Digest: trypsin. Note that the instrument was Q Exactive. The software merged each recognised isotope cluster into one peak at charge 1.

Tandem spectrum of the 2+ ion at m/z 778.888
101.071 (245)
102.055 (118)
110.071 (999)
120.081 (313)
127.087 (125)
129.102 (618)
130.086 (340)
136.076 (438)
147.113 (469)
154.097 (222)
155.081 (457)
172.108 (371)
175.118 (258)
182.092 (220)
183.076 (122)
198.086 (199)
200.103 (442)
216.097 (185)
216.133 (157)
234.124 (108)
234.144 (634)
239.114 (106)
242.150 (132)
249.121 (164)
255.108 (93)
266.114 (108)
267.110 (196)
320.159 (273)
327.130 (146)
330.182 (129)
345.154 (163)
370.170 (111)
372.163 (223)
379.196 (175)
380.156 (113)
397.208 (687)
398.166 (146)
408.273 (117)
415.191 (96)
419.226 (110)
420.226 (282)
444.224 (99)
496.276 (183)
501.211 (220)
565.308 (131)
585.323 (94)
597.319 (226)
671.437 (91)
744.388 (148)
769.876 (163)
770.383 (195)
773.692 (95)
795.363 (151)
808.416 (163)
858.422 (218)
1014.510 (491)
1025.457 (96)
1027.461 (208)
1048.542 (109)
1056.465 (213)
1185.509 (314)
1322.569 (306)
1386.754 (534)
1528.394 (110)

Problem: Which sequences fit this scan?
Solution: QATNQGVNFTVYSK (confidence 0.99)

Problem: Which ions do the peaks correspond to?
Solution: 147.113: y1, 234.144: y2, 397.208: y3, 496.276: y4, 597.319: y5, 744.388: y6, 858.422: y7, 1014.510: y9, 200.103: b2, 415.191: b4, 129.102: y1-H2O, 130.086: y1-NH3, 216.133: y2-H2O, 379.196: y3-H2O, 182.092: b2-H2O, 183.076: b2-NH3, 398.166: b4-NH3, 795.363: b8-H2O, 101.071: a1, 172.108: a2, 769.876: precursor-H2O(2+), 770.383: precursor-NH3(2+), 198.086: internal TN-H2O, 216.097: internal TN, 249.121: internal FT, 120.081: imm F, 136.076: imm Y

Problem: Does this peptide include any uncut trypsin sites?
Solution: It has none.

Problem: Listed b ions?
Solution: b2 and b4.

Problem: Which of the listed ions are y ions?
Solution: y1, y2, y3, y4, y5, y6, y7 and y9.